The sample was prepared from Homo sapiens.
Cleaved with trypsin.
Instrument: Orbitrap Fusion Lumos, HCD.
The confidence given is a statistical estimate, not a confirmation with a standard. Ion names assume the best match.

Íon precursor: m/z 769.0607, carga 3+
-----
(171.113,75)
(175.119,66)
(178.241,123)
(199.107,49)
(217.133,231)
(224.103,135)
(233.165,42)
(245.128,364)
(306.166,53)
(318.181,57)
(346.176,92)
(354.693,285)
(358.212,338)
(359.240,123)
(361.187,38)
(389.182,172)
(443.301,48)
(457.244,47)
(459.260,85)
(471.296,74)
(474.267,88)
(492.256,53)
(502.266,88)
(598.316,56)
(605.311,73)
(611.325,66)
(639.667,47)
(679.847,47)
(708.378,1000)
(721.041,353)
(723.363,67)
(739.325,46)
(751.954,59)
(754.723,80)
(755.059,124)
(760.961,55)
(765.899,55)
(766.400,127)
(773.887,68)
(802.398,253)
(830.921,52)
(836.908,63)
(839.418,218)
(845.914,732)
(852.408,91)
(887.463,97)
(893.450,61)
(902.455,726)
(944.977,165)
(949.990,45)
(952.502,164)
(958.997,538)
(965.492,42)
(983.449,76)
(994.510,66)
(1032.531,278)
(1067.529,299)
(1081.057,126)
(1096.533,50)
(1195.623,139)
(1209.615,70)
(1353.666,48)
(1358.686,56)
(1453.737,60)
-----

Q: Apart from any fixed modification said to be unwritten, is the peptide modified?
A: Yes. Modification list: carbamylation on the N-terminus.

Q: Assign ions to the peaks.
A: 175.119 is y1, 359.240 is y3, 474.267 is y4, 611.325 is y5, 306.166 is y5^2, 708.378 is y6, 354.693 is y6^2, 839.418 is y7, 952.502 is y8, 1067.529 is y9, 1195.623 is y10, 598.316 is y10^2, 1358.686 is y11, 679.847 is y11^2, 723.363 is y12^2, 773.887 is y13^2, 802.398 is y14^2, 845.914 is y15^2, 902.455 is y16^2, 958.997 is y17^2, 639.667 is y17^3, 1032.531 is y18^2, 1081.057 is y19^2, 721.041 is y19^3, 389.182 is b3, 502.266 is b4, 1353.666 is b12, 457.244 is y4-NH3, 346.176 is y6-NH3^2, 836.908 is y15-H2O^2, 893.450 is y16-H2O^2, 949.990 is y17-H2O^2, 224.103 is b2-H2O, 361.187 is a3, 217.133 is internal PF-CO, 245.128 is internal PF, 358.212 is internal PFL, 471.296 is internal PFLL

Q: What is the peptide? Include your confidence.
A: (carb)-TPFLLSGTSYKDLMPHDLAR
Confidence: probable, 90%